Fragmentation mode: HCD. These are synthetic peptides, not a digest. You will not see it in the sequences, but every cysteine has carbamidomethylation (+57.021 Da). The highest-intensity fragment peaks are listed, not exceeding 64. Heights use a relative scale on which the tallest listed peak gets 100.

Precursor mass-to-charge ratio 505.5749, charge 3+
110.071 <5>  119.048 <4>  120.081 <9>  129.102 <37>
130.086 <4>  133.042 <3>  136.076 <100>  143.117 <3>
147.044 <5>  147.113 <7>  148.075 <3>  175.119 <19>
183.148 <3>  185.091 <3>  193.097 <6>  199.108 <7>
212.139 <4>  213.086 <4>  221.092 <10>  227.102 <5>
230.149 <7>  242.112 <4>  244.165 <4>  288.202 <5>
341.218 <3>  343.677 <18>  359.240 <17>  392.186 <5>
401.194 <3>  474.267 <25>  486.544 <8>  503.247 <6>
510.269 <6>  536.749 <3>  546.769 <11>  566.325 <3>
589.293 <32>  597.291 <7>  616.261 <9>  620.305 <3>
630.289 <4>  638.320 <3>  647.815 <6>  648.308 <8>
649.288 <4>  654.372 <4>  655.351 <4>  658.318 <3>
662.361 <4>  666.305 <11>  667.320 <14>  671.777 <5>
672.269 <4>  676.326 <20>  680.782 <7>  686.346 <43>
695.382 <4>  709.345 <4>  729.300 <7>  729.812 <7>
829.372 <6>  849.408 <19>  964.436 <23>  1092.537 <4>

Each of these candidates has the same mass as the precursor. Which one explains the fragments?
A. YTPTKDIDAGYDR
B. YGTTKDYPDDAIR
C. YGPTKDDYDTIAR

B: YGTTKDYPDDAIR.

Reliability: confident
Fragment annotation:
136.076 → Y immonium
175.119 → y1
185.091 → internal PD-28
193.097 → a2
212.139 → internal TK-18
213.086 → internal PD
221.092 → b2
230.149 → internal TK
288.202 → y2
343.677 → y6^2
359.240 → y3
474.267 → y4
546.769 → y9^2
589.293 → y5
597.291 → y10^2
647.815 → y11^2
649.288 → b6-17
666.305 → b6
667.320 → y12-18^2
676.326 → y12^2
686.346 → y6
829.372 → b7
849.408 → y7
964.436 → y8
1092.537 → y9